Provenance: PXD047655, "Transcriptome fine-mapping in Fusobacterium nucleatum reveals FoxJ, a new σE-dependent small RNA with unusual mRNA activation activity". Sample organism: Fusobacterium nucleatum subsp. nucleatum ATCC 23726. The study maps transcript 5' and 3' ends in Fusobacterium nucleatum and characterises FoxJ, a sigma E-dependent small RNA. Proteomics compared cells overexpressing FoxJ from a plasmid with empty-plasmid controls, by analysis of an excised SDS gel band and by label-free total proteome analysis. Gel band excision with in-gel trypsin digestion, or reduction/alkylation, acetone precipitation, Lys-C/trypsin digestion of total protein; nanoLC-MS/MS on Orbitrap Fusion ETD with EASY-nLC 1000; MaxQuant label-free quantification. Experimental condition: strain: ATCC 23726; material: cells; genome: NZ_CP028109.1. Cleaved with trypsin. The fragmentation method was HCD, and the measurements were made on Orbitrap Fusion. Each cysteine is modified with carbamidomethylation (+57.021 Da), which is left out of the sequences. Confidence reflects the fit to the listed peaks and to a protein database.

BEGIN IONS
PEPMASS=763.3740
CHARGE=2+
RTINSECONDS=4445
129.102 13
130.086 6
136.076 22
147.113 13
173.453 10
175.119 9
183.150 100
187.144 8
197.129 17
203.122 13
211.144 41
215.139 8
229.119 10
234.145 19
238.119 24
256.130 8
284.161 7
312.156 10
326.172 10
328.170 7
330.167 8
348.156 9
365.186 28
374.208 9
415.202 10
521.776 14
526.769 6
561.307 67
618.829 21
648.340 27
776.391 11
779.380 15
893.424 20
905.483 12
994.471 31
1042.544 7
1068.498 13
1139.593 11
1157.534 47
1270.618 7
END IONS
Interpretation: GTPIYTNMSPVMSK
Conf.: 0.99
Theoretical neutral mass: 1524.7316 Da | Matched intensity: 75% | Backbone bonds with an ion: 10 of 13 | Organism: Fusobacterium nucleatum | Measured neutral mass: 1524.733 Da
Fragment assignments:
- 147.113: y1
- 234.145: y2
- 365.186: y3
- 561.307: y5
- 648.340: y6
- 779.380: y7
- 893.424: y8
- 994.471: y9
- 1157.534: y10
- 1270.618: y11
- 256.130: b3
- 129.102: y1-18
- 130.086: y1-17
- 348.156: y3-17
- 238.119: b3-18
- 183.150: PI-28 internal
- 197.129: PV internal
- 211.144: PI internal
- 284.161: SPV internal
- 328.170: PVM internal
- 374.208: PIY internal
- 415.202: MSPV internal
- 136.076: immonium Y